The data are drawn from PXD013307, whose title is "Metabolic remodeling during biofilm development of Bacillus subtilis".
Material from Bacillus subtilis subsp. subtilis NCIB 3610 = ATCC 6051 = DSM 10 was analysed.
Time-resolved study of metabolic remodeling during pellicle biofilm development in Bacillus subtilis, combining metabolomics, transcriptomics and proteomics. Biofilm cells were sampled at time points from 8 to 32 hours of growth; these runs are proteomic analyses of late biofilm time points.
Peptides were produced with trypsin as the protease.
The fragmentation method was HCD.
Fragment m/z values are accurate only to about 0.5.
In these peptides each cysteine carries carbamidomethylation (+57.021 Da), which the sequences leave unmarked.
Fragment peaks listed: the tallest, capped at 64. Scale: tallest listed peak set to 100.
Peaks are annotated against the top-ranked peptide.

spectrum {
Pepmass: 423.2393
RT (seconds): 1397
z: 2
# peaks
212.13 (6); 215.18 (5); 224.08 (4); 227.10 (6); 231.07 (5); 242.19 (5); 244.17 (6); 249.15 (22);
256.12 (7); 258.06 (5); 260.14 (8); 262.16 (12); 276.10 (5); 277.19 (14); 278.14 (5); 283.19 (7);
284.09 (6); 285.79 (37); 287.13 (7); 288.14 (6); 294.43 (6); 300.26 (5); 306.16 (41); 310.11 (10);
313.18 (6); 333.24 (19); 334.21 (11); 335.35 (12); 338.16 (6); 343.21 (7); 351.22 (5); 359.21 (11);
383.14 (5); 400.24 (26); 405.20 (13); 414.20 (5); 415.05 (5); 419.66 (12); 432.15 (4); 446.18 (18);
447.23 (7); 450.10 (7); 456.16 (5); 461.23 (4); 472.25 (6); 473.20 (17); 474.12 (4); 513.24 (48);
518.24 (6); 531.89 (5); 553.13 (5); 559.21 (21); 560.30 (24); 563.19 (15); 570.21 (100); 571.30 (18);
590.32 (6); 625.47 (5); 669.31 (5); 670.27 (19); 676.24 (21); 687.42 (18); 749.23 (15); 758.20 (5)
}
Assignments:
- y2 +DK, 262.16
- y3 +A, 333.24
- y4 +L, 446.18
- y5 +L, 559.21
- y6 +Q, 687.42
- b3 +SAQ, 287.13
- b4 +L, 400.24
- b5 +L, 513.24
- y2-18, 244.17
- y6-18^2+, 335.35
- b4-17, 383.14
- y4 M+1, 447.23
Proposed sequence: SAQLLADK
Conf.: almost certain
Mods: none | Theoretical neutral mass: 844.4654 Da | Error: -1.6 ppm | Matched intensity: 25% | Cleavages seen: 5 of 7 | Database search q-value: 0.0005